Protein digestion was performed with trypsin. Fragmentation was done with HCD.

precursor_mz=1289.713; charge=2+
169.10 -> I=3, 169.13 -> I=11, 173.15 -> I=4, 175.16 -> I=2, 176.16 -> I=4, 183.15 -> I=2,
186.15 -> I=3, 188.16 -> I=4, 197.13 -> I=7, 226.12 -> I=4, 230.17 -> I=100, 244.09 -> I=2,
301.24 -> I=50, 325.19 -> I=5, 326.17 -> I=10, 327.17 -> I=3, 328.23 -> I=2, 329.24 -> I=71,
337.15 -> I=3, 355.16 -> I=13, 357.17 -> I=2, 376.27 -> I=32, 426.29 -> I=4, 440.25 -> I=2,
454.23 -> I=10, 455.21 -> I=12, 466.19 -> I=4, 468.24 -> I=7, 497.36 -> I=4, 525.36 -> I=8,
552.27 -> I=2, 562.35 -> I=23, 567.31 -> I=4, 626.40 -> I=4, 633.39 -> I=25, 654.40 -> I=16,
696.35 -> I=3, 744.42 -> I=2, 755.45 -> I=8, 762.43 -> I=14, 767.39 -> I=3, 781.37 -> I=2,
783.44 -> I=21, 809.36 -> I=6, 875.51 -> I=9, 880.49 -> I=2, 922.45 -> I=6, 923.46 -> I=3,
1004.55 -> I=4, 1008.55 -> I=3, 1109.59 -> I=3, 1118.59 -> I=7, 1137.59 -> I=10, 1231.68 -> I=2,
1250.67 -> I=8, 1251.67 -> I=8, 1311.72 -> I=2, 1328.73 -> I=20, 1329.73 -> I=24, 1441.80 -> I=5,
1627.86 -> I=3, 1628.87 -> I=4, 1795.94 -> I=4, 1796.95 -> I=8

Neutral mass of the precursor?
That works out to 2577.411 Da: (m/z − 1.00728) × 2.

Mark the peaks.
376.27: y1
562.35: y2
633.39: y3
762.43: y4
875.51: y5
1004.55: y6
1118.59: y7
1231.68: y8
1328.73: y9
1441.80: y10
1627.86: y12
1795.94: y14
329.24: b1
426.29: b2
525.36: b3
654.40: b4
783.44: b5
880.49: b6
1008.55: b8
1137.59: b9
1250.67: b10
744.42: y4-H2O
1311.72: y9-NH3
1329.73: b11-H2O
301.24: a1
497.36: a3
626.40: a4
755.45: a5
169.10: internal-PA
169.13: internal-PV-CO
197.13: internal-PV
226.12: internal-PAG
244.09: internal-NE
325.19: internal-PLN
326.17: internal-PVE
355.16: internal-EPAG
357.17: internal-LNE
454.23: internal-PLNE
468.24: internal-PAGEL
567.31: internal-PLNEI
696.35: internal-PLNEIE
230.17: cleaved tag
1251.67: b10 isotope
1628.87: y12 isotope
1796.95: y14 isotope

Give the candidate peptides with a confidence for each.
[TMT6plex]-VPVEEPAGELPLNEIEAWK[TMT6plex] 0.99

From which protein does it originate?
5'-3' exonuclease PLD3 (Pld3, O35405, Mus musculus), residues 12 to 30.

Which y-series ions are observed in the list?
y1, y2, y3, y4, y5, y6, y7, y8, y9, y10, y12 and y14.

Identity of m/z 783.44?
m/z 783.44: b5, the first 5 residues (VPVEE), charge 1+.